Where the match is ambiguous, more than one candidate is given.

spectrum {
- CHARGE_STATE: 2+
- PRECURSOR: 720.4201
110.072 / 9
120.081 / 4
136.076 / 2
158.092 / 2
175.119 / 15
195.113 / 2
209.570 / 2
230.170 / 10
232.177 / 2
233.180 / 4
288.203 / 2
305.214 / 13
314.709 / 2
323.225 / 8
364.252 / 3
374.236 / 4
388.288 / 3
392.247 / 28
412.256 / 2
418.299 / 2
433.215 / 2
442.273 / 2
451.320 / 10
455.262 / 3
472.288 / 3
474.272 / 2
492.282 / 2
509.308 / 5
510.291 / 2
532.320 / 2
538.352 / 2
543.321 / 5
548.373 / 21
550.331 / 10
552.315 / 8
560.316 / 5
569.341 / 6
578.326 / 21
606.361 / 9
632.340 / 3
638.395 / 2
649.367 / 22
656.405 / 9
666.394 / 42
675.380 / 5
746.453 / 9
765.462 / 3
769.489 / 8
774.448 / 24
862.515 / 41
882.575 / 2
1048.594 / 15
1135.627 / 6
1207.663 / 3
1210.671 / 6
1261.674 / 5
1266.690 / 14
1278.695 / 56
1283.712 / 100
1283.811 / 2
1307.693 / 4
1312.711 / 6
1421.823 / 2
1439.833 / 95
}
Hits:
  [+304.2071]-SWPVPPPSLR (high)
Modified residues: a TMTpro tag on the N-terminus
Mass error: -0.1 ppm
Intensity explained: 52%
Bond coverage: 8 of 9
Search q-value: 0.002
Protein match: Unconventional myosin-Ic (MYO1C, A0A9F2R652)
Position in protein: 798-807
Protein's organism: Python bivittatus
Observed mass: 1438.826 Da
Matched peaks:
mz,ion
175.119,y1
288.203,y2
472.288,y4
569.341,y5
666.394,y6
765.462,y7
862.515,y8
1048.594,y9
392.247,b1
578.326,b2
675.380,b3
774.448,b4
158.092,y1-NH3
455.262,y4-NH3
552.315,y5-NH3
649.367,y6-NH3
560.316,b2-H2O
364.252,a1
550.331,a2
746.453,a4
1439.833,parent
492.282,int(PPPSL)
305.214,tag ion

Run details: Sample from Python bivittatus. Sample details: material: heart ventricle tissue; mixed: pooled feeding timepoints (TMT multiplex). The digest was prepared with trypsin. Acquisition instrument: Q Exactive HF-X. The peak lists were processed by MaxQuant, which moves fragments of known charge to their 1+ m/z.